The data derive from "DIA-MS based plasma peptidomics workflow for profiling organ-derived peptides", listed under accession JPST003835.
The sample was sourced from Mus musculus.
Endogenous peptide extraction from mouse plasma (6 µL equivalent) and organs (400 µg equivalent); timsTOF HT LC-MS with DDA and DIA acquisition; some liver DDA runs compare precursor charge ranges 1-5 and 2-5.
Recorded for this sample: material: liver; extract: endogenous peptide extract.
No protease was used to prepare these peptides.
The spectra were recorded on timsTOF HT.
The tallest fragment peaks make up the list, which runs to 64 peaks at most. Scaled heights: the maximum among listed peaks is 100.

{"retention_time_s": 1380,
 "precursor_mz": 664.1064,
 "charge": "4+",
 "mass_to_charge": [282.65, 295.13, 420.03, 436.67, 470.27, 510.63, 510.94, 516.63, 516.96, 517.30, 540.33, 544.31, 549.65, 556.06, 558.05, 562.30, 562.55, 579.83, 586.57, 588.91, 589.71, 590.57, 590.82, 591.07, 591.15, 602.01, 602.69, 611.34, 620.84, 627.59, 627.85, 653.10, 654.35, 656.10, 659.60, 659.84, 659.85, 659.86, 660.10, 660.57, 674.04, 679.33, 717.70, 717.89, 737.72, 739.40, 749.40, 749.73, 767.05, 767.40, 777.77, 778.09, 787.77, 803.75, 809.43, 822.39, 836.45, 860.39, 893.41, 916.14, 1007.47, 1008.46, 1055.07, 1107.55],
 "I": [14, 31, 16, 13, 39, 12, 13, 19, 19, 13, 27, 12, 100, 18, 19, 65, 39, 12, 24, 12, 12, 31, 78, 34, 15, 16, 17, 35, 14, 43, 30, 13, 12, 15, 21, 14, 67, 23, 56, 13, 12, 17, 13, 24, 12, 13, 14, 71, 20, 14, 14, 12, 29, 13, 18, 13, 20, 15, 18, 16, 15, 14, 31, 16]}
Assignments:
295.13 → y2 +FE
822.39 → y6
893.41 → y7 +A
1007.47 → y8 +N
809.43 → y21^3+
470.27 → b4
717.89 → b13^2+
516.63 → b14^3+ +L
549.65 → b15^3+ +V
611.34 → b17^3+ +NA
1055.07 → b19^2+ +YN
749.40 → b20^3+ +H
659.60 → prec-18^4+
659.85 → prec-17^4+
660.10 → prec-17^4+ isotope
Top hit: NIKNVAKTANKDHLVNAYNHLFE
Probability correct: 90%
Modifications: none | Formula: C118H185N35O35 | Calculated mass: 2652.3772 Da | Mass error: +7.3 ppm | Bond coverage: 10 of 22 | Source protein: Peptidyl-prolyl cis-trans isomerase FKBP3 (Fkbp3, Q62446) | Position in protein: 46-68 | Organism: Mus musculus | Neutral mass: 2652.396 Da | Residues the ladder does not order: N1-I2, K3-N4, V5-H13, Y18-N19, F22-E23